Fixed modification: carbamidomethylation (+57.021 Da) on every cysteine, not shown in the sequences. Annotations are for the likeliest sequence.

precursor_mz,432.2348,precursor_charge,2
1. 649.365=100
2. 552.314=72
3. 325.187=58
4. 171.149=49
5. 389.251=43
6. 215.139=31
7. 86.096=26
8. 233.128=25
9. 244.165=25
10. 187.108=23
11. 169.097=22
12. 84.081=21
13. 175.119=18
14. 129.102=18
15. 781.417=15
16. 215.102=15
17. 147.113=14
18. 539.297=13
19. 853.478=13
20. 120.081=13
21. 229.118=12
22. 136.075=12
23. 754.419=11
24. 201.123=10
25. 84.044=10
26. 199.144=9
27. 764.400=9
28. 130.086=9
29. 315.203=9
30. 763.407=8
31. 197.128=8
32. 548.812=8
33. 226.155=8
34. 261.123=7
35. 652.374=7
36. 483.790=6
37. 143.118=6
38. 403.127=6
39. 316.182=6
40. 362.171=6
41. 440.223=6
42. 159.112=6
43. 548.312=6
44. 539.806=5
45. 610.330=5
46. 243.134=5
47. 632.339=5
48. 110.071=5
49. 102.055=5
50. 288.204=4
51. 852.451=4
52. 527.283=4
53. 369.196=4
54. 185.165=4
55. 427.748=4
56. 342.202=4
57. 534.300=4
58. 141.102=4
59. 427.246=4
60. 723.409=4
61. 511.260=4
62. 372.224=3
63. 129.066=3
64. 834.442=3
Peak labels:
L/I immonium	86.096
Y immonium	136.075
y1	175.119
a2	187.108
internal-TL-H2O	197.128
b2	215.102
internal-TL	215.139
internal-PY-CO	233.128
internal-PY	261.123
y2	288.204
y5-H2O^2+	316.182
y5^2+	325.187
internal-PYT	362.171
y3-NH3	372.224
y3	389.251
y4-H2O	534.300
y4	552.314
y5-NH3	632.339
y5	649.365
y6	764.400
Putative peptide: VDPYTLR [0.99]
Precursor mass error: +0.2 ppm
Matched intensity: 54%
Backbone bonds with an ion: 6 of 6
Protein match: Uncharacterized protein (KIW84_033081, A0A9D4XV02)
Position in protein: 138-144
Neutral mass: 862.455 Da

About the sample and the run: Sample organism: Lathyrus oleraceus. Conditions of this sample: material: chloroplast membrane fraction; extract: sucrose gradient membrane fraction, in-gel tryptic digest. Protease for the digest: trypsin. Tandem mass spectra were obtained on Orbitrap Eclipse.